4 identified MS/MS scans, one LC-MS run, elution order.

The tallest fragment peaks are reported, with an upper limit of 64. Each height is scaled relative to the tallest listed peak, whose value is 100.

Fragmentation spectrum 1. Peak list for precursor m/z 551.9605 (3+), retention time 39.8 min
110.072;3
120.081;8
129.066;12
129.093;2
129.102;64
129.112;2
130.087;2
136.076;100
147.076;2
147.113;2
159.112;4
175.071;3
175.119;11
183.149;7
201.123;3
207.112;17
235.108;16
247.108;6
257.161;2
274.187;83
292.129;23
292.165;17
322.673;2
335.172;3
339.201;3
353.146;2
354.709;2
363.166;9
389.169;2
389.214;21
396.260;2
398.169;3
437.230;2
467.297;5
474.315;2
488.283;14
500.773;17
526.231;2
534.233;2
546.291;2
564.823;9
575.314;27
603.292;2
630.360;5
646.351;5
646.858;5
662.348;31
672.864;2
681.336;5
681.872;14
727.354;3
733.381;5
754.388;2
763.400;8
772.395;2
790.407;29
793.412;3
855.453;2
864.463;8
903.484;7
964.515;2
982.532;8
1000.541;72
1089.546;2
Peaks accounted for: y1 at 175.119, y2 at 274.187, y3 at 389.214, y4 at 488.283, y5 at 575.314, y6 at 662.348, y7 at 733.381, y8 at 790.407, y9 at 903.484, y10 at 1000.541, y10^2 at 500.773, y11^2 at 564.823, y12^2 at 646.351, y13^2 at 681.872, y14^2 at 763.400, b2 at 129.066, b3 at 292.129, b4 at 363.166, b5 at 526.231, b8 at 864.463, y2-17 at 257.161, y6-18^2 at 322.673, y8-18 at 772.395, y10-18 at 982.532, y13-18^2 at 672.864, y14-18^2 at 754.388, a4 at 335.172, int. SS-28 at 147.076, int. SS at 175.071, int. AY-28 at 207.112, int. AY at 235.108, int. YK at 292.165, int. PIGA at 339.201, int. SSVD at 389.169, int. KPIG at 396.260, int. YAY at 398.169, R immonium at 129.112, Y immonium at 136.076, y12^2 isotope at 646.858
ID: GAYAYKPIGASSVDVR - 99%
Stretches of unproven order: G1-A2

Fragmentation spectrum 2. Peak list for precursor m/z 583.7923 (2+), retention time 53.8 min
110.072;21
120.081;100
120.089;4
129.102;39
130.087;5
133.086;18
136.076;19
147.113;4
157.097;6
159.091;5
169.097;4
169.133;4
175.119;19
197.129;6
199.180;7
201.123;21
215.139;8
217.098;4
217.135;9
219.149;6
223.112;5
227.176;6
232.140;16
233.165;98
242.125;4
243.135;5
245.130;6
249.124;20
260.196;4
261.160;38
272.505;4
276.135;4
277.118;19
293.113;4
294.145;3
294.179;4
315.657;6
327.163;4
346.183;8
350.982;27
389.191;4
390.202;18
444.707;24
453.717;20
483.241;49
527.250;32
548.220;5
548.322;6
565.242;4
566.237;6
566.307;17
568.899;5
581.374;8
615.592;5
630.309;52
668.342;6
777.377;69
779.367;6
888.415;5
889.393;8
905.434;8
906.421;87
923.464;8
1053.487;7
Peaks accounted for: y1 at 175.119, y2 at 232.140, y3 at 346.183, y4 at 483.241, y4^2 at 242.125, y5 at 630.309, y5^2 at 315.657, y6 at 777.377, y6^2 at 389.191, y7 at 906.421, y7^2 at 453.717, y8 at 1053.487, y8^2 at 527.250, b2 at 261.160, b3 at 390.202, y7-17 at 889.393, a2 at 233.165, int. FQ[Deamidated]-28 at 249.124, int. FQ[Deamidated] at 277.118, H immonium at 110.072, F immonium at 120.081
ID: LFQ[Deamidated]FFHNGR - 99%
Stretches of unproven order: none

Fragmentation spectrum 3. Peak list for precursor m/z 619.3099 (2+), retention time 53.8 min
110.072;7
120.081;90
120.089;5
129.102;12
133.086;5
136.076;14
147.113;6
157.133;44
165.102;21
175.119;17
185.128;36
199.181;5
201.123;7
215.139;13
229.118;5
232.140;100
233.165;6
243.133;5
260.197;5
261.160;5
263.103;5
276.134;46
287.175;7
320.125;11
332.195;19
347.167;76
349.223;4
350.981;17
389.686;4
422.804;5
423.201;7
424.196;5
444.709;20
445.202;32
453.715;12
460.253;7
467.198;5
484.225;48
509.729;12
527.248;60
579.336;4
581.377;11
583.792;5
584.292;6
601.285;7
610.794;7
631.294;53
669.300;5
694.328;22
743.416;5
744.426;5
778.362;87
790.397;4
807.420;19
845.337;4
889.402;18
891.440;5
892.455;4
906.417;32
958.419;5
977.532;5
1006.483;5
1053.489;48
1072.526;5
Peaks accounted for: y1 at 175.119, y2 at 232.140, y3 at 347.167, y4 at 484.225, y5 at 631.294, y6 at 778.362, y6^2 at 389.686, y7 at 906.417, y7^2 at 453.715, y8 at 1053.489, y8^2 at 527.248, y9^2 at 583.792, b2 at 185.128, b3 at 332.195, b4 at 460.253, b8 at 1006.483, y4-17 at 467.198, y7-17 at 889.402, y7-17^2 at 445.202, a2 at 157.133, parent-17^2 at 610.794, int. LF-28 at 233.165, int. LF at 261.160, int. FQ at 276.134, int. FQF at 423.201, H immonium at 110.072, F immonium at 120.081, y9^2 isotope at 584.292
ID: ALFQFFHN[Deamidated]GR - 99%
Stretches of unproven order: none

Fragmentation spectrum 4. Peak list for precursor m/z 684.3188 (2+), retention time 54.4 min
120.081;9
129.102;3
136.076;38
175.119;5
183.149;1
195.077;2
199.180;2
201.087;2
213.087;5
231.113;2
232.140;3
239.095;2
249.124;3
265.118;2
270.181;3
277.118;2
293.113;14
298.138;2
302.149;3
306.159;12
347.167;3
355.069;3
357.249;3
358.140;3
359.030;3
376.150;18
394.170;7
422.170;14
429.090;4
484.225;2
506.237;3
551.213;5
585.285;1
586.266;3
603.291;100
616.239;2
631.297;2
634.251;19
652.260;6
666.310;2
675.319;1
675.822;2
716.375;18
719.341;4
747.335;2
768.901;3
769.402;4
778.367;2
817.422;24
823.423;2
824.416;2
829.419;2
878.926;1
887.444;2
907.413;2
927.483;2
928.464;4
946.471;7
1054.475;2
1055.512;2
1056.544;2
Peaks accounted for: y1 at 175.119, y2 at 306.159, y4 at 506.237, y5 at 603.291, y5^2 at 302.149, y6 at 716.375, y7 at 817.422, y8 at 946.471, b3 at 422.170, b4 at 551.213, b5 at 652.260, y5-18 at 585.285, y5-17 at 586.266, b5-18 at 634.251, b6-18 at 747.335, a2 at 231.113, int. AE at 201.087, int. YE-28 at 265.118, int. YE at 293.113, int. PAE at 298.138, F immonium at 120.081, Y immonium at 136.076
ID: [Gln->pyro-Glu]-QFYETLPAEMR - 99%
Stretches of unproven order: Q1-Y3, A8-E9

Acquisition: The biological material was derived from Homo sapiens. The data were collected using HCD fragmentation.